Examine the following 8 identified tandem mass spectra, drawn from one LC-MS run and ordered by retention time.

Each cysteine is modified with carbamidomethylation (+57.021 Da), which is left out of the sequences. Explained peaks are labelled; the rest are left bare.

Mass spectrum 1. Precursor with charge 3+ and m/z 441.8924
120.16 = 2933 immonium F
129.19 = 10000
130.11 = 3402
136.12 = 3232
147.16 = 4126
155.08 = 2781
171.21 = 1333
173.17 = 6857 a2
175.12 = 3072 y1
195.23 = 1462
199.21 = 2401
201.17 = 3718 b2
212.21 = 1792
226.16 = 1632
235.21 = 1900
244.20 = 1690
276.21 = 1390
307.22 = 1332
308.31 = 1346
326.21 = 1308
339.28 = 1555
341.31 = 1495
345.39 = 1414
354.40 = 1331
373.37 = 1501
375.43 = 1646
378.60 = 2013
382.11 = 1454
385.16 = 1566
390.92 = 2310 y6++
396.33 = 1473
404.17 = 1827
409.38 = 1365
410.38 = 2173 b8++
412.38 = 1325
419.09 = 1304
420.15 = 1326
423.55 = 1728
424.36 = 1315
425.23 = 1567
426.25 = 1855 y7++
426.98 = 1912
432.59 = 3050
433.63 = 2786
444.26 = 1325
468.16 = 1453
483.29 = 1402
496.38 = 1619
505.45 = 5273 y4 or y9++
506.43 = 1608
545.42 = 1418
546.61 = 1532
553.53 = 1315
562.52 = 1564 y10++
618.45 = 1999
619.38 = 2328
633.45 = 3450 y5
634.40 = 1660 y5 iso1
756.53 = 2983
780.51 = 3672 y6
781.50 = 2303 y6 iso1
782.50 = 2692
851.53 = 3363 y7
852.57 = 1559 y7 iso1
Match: AENGTAFQTTKR
How sure: confident, 98%
Modified residues: none; Monoisotopic mass: 1322.6579 Da; Bonds covered: 6 of 11; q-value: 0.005; Stretches of unproven order: A1-E2, N3-T5, T9-K11

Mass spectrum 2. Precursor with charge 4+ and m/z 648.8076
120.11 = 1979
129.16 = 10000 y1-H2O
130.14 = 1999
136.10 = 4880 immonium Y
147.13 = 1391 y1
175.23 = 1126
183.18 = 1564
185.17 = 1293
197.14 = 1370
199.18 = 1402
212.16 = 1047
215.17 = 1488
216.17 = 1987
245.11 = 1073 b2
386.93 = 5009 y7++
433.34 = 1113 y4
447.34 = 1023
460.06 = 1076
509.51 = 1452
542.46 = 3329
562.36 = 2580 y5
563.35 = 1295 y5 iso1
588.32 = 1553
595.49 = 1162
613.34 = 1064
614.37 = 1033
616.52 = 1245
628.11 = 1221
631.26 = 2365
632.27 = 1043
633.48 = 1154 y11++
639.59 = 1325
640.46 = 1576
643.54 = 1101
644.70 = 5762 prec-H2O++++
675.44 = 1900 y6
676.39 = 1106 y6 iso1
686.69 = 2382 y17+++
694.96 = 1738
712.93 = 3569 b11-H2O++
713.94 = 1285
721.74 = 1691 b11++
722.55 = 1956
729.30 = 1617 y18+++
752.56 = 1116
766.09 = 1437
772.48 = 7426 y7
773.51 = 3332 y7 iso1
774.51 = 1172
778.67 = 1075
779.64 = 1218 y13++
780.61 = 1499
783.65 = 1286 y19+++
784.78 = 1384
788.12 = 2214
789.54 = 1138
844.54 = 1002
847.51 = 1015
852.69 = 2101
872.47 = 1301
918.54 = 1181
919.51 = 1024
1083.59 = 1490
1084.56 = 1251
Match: EDYKDRLDEYDYSKPLEGQTK
How sure: confident, 99%
Modified residues: none; Monoisotopic mass: 2591.2027 Da; Bonds covered: 11 of 20; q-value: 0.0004; Stretches of unproven order: E1-D2, D5-D8, E9-Y10, Y12-K14, G18-T20

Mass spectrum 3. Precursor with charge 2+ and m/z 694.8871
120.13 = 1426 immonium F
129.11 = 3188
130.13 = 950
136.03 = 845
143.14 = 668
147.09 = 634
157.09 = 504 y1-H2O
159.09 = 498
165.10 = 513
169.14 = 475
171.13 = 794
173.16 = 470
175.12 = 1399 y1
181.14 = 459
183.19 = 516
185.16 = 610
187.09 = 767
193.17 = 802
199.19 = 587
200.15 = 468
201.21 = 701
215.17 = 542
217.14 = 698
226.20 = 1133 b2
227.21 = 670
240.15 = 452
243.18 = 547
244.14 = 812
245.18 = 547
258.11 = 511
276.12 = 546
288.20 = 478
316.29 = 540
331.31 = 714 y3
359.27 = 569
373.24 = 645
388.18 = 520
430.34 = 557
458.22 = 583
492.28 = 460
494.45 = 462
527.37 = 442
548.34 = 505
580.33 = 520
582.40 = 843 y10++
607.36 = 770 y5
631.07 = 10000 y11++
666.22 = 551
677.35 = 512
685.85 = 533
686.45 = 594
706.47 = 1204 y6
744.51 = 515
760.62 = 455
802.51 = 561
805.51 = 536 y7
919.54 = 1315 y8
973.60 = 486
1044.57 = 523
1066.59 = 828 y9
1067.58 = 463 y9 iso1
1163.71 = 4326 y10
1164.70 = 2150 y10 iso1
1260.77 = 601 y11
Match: KPPFNVVFEGVR
How sure: confident, 99%
Modified residues: none; Monoisotopic mass: 1387.7612 Da; Bonds covered: 9 of 11; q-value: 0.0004; Stretches of unproven order: F8-E9, G10-V11

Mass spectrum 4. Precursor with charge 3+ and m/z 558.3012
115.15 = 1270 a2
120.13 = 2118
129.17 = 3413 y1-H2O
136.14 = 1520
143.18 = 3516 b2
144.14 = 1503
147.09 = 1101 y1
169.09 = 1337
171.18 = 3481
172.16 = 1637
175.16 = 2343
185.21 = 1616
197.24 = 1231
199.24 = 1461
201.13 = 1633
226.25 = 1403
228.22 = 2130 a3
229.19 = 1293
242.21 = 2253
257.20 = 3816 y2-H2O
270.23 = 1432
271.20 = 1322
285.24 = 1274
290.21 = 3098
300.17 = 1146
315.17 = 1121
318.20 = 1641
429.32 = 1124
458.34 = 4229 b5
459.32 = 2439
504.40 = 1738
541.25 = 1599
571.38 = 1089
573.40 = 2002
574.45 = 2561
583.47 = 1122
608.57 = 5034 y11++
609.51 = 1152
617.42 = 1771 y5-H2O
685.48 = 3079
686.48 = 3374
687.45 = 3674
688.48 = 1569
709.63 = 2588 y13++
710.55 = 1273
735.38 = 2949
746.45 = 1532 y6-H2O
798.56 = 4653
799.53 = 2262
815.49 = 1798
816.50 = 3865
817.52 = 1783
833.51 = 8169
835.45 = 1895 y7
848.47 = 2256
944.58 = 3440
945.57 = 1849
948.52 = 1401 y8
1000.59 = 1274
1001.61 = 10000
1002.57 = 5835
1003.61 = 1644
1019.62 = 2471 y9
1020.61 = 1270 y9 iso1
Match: AAISDPVALAEWSSKK
How sure: confident, 99%
Modified residues: none; Monoisotopic mass: 1671.8832 Da; Bonds covered: 7 of 15; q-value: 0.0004; Stretches of unproven order: S4-D5, P6-V7, A10-K15

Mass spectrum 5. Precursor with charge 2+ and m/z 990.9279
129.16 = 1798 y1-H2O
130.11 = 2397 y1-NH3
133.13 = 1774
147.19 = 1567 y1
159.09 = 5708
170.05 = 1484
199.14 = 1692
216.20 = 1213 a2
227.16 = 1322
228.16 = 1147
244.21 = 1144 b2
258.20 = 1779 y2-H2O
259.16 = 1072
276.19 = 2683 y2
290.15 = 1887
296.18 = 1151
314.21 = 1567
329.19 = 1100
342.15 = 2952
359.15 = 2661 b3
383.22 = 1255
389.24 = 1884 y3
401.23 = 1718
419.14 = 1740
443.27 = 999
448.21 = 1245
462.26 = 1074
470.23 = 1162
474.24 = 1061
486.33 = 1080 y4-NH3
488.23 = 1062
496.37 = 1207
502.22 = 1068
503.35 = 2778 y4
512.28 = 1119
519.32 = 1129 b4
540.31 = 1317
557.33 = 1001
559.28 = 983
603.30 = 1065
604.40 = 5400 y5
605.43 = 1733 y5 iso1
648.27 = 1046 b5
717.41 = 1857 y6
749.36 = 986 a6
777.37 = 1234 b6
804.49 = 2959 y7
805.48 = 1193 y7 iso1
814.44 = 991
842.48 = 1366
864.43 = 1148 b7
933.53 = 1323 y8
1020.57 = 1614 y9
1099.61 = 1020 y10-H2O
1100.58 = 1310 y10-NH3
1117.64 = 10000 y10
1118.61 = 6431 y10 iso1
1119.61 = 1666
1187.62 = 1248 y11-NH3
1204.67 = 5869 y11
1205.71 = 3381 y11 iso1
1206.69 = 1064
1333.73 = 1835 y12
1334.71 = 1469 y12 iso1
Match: WGDCEESPSESITNLEK
How sure: confident, 99%
Modified residues: only the fixed ones; Monoisotopic mass: 1979.8419 Da; Bonds covered: 15 of 16; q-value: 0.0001; Stretches of unproven order: W1-G2

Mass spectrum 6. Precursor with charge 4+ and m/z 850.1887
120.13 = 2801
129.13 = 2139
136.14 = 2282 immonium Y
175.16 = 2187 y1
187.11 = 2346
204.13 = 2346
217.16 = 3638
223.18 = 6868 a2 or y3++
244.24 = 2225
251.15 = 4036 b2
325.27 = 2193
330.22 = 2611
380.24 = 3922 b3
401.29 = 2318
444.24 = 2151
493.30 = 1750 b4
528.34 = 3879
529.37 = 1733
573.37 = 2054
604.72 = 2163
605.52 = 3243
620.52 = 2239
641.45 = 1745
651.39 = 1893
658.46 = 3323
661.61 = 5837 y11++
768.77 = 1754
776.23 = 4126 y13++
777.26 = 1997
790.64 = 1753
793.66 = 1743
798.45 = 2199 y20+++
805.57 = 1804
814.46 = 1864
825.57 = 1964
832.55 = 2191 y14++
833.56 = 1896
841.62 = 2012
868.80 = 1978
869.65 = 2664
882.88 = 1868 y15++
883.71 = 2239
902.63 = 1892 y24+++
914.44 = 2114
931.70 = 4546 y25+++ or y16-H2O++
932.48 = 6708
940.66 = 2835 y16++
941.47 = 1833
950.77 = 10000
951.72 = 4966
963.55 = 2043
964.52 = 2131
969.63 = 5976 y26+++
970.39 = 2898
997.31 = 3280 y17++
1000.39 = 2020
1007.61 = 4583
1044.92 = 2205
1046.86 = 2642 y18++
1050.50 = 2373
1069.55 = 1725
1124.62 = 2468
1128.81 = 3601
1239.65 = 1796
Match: SYEILSNAGAHYVIDTINDLPPVIEDINRR
How sure: confident, 99%
Modified residues: none; Monoisotopic mass: 3396.7314 Da; Bonds covered: 13 of 29; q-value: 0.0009; Stretches of unproven order: S1-Y2, L5-S6, N7-A10, H11-Y12, N18-D19, L20-R29

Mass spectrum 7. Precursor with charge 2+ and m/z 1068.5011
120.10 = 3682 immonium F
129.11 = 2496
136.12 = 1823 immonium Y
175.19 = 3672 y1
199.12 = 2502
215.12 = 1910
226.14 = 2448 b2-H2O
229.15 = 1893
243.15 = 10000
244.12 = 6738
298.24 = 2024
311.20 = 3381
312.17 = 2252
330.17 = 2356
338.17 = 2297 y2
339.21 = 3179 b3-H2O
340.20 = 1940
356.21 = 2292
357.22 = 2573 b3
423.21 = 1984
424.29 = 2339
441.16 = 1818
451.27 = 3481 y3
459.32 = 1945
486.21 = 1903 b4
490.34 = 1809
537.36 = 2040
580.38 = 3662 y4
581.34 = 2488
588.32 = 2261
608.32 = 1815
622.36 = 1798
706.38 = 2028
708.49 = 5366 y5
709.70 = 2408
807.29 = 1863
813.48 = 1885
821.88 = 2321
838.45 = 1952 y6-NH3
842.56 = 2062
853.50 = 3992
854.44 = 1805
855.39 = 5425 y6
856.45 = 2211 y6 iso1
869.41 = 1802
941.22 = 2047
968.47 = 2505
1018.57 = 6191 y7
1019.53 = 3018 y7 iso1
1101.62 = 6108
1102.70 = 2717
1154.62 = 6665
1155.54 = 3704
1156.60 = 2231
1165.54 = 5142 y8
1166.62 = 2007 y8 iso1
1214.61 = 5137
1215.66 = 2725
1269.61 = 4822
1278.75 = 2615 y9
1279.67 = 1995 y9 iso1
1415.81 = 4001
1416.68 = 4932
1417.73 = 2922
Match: ENLESGDLLM(ox)YFQELYR
How sure: confident, 99%
Modified residues: oxidation on M10; Monoisotopic mass: 2134.9881 Da; Bonds covered: 11 of 16; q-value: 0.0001; Stretches of unproven order: E1-L3, S5-L8

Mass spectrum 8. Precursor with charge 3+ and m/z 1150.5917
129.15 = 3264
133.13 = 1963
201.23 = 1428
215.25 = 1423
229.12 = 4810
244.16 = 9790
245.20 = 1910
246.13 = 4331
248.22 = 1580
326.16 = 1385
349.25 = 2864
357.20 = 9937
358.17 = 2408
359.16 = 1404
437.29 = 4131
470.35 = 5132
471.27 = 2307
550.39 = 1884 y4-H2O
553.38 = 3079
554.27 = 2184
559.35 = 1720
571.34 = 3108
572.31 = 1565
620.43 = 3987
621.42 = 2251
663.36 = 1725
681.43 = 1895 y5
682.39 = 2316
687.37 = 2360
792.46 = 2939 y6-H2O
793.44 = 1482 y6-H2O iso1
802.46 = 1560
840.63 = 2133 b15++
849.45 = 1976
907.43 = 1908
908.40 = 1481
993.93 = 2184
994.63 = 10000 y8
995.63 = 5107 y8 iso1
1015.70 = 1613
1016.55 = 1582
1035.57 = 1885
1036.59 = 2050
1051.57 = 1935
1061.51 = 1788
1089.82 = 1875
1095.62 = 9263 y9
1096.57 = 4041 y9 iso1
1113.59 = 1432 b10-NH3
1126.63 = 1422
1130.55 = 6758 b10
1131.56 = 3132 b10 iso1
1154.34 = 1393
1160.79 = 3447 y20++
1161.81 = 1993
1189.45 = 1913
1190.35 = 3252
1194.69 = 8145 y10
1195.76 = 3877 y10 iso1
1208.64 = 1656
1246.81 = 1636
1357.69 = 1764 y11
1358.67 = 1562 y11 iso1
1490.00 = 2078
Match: LNSEKPFNAEPPLELLADNYVTPSELFFVR
How sure: fairly confident, 90%
Modified residues: none; Monoisotopic mass: 3448.7555 Da; Bonds covered: 7 of 29; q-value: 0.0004; Stretches of unproven order: L1-E10, P11-L15, L16-N19, P23-E25, L26-R30

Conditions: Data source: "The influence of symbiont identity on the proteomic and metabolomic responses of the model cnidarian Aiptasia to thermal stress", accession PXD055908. The material is from Exaiptasia diaphana. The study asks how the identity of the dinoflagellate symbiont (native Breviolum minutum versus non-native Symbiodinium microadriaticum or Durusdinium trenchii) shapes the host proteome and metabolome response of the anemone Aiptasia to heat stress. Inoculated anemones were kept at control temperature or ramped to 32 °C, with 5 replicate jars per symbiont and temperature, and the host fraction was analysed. Sample details: material: host tissue fraction (symbionts removed). Protease for the digest: trypsin. Measured on Orbitrap Fusion Lumos (HCD). Fragment tolerance: 0.5 m/z.